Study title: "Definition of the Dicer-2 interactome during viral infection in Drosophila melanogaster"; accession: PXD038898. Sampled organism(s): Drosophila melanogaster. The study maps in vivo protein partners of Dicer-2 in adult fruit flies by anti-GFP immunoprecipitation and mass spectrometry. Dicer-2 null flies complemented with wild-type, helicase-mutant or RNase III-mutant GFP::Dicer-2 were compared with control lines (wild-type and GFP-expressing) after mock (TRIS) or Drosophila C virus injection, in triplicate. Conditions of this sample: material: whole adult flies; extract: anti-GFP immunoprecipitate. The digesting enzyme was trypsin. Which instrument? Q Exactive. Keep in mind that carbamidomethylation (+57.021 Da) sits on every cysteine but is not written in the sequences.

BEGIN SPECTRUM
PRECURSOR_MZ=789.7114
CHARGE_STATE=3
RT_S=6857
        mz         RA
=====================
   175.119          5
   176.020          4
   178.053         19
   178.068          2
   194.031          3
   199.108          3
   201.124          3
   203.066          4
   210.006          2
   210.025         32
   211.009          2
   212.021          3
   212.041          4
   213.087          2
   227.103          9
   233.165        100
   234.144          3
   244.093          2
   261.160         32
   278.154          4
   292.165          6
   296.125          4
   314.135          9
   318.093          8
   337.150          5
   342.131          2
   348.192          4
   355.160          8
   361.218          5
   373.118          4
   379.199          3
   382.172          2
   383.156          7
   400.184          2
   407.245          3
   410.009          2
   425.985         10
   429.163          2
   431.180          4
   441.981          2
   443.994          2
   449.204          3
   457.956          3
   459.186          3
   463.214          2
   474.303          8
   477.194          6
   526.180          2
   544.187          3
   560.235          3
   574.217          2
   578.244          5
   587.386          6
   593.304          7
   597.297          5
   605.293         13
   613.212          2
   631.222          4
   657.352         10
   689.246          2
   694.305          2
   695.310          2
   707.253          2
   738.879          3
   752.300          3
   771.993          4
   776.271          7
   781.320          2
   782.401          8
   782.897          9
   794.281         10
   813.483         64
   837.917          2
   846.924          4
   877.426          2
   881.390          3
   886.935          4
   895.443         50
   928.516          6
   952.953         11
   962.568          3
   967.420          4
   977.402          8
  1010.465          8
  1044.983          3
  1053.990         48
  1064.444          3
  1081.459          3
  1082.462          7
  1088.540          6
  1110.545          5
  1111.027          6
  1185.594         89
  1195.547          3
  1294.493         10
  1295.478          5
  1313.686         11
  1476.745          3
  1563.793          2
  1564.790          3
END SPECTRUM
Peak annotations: 175.119 -> y(1) | 199.108 -> internal PE-CO | 201.124 -> internal LS | 203.066 -> internal SD | 213.087 -> internal DP | 227.103 -> internal PE | 233.165 -> a(2) | 261.160 -> b(2) | 292.165 -> internal YK | 296.125 -> internal PES-H2O | 314.135 -> internal PES | 318.093 -> internal SDD | 342.131 -> internal DPE | 348.192 -> b(3) | 361.218 -> y(3) | 373.118 -> internal PCD | 379.199 -> internal SYK | 407.245 -> y(7)++ | 429.163 -> internal DPES | 431.180 -> internal LSDD | 463.214 -> b(4) | 474.303 -> y(4) | 477.194 -> internal PESY | 560.235 -> b(5)-H2O | 578.244 -> b(5) | 587.386 -> y(5) | 593.304 -> y(10)++ | 605.293 -> internal PESYK | 657.352 -> y(11)++ | 738.879 -> y(12)++ | 782.401 -> y(13)++ | 782.897 -> y(13)++ M+1 | 813.483 -> y(7) | 837.917 -> y(14)-H2O++ | 846.924 -> y(14)++ | 886.935 -> y(15)-NH3++ | 895.443 -> y(15)++ | 928.516 -> y(8) | 952.953 -> y(16)++ | 1010.465 -> y(17)++ | 1044.983 -> b(18)-NH3++ | 1053.990 -> y(18)++ | 1088.540 -> y(9) | 1110.545 -> y(19)++ | 1185.594 -> y(10) | 1313.686 -> y(11) | 1476.745 -> y(12) | 1563.793 -> y(13) | 1564.790 -> y(13) M+1
Putative IDs:
- FLSDDPESYKPCDPEIIVSR, probability 99%
Elemental formula: C104H159N25O36S; Monoisotopic mass: 2366.1100 Da; Mass error: +1.0 ppm; Backbone bonds with an ion: 17 of 19; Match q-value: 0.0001; Protein: Spectrin beta chain (beta-Spec, Q00963); Location: 590-609; Stretches of unproven order: P14-E15, V18-S19